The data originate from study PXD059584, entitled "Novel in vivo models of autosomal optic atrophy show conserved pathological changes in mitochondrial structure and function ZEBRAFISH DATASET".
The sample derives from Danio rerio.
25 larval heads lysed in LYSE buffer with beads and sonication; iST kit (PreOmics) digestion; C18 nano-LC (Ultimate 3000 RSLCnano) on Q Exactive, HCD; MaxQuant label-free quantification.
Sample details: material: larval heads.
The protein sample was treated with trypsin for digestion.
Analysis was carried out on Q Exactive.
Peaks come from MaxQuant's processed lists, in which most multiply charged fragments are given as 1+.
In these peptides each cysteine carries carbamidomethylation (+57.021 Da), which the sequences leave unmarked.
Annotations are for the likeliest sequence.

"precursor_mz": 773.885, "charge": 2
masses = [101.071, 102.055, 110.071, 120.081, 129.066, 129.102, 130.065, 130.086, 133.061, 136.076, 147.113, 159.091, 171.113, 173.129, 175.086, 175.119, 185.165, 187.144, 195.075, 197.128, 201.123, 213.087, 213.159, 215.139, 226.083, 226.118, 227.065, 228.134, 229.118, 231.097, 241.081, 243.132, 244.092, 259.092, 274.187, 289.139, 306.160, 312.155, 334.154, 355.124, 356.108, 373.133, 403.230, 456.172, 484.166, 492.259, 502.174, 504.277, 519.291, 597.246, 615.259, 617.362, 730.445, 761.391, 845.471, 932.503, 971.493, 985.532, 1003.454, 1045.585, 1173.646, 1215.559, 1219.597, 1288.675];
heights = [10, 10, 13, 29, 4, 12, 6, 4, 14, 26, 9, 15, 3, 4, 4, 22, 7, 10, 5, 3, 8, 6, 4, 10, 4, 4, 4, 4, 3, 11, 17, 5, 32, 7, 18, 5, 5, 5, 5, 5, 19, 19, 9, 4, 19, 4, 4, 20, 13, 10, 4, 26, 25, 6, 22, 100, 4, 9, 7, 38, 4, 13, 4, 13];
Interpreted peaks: 932.503 is y8+, 1045.585 is y9+, 244.092 is internal-DQ, 617.362 is y5+, 730.445 is y6+, 845.471 is y7+, 175.119 is y1+, 504.277 is y4+, 373.133 is internal-EDQ, 484.166 is b4-H2O+, 356.108 is b3-H2O+, 274.187 is y2+, 241.081 is b2-H2O+, 1288.675 is y11+, 231.097 is a2+, 215.139 is internal-LT, 187.144 is internal-LT-CO, 102.055 is a1+, 597.246 is b5-H2O+, 101.071 is immonium Q, 403.230 is y3+, 201.123 is internal-LS, 259.092 is b2+, 355.124 is internal-EDQ-H2O, 502.174 is b4+, 173.129 is internal-LS-CO, 615.259 is b5+, 1173.646 is y10+, 197.128 is internal-LT-H2O, 229.118 is internal-DI
Candidate peptides:
#1 EEDQLSDILTEVR (prob. 99%)
Theoretical neutral mass: 1545.7522 Da | Share of listed intensity explained: 66% | Cleavages seen: 11 of 12 | Protein's organism: Danio rerio | Residues whose order the peaks leave open: none